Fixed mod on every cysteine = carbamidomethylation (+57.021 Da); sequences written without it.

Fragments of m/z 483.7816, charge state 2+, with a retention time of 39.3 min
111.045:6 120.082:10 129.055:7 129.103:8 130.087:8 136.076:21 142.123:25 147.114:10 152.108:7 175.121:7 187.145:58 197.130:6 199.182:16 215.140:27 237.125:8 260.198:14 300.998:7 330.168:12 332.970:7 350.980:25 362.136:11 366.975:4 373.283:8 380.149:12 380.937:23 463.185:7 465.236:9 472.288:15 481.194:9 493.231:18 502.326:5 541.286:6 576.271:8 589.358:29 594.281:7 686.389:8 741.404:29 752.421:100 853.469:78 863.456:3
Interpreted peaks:
m/z 147.114: y1 +K
m/z 260.198: y2 +I
m/z 373.283: y3 +I
m/z 502.326: y4 +Q[Deamidated]
m/z 589.358: y5 +S
m/z 752.421: y6 +Y
m/z 853.469: y7 +T
m/z 215.140: b2 +IT
m/z 465.236: b4 +YS
m/z 594.281: b5 +Q[Deamidated]
m/z 129.103: y1-H2O
m/z 130.087: y1-NH3
m/z 197.130: b2-H2O
m/z 576.271: b5-H2O
m/z 187.145: a2
m/z 330.168: int. SQ[Deamidated]I
m/z 362.136: int. YSQ[Deamidated]-H2O
m/z 380.149: int. YSQ[Deamidated]
m/z 481.194: int. TYSQ[Deamidated]
m/z 493.231: int. YSQ[Deamidated]I
m/z 136.076: imm. Y
Proposed peptide: ITYSQ[Deamidated]IIK
How sure: secure
Other possibilities: none close
Theoretical neutral mass: 965.5433 Da
Precursor error: +5.5 ppm
Intensity explained: 68%
Protein match: Rab proteins geranylgeranyltransferase component A 1 (CHM, P24386)
Residues: 215-222
Protein's organism: Homo sapiens
Stretches of unproven order: none

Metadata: Sampled organism(s): Homo sapiens. Proteins were cut into peptides with trypsin. Dissociation method: HCD.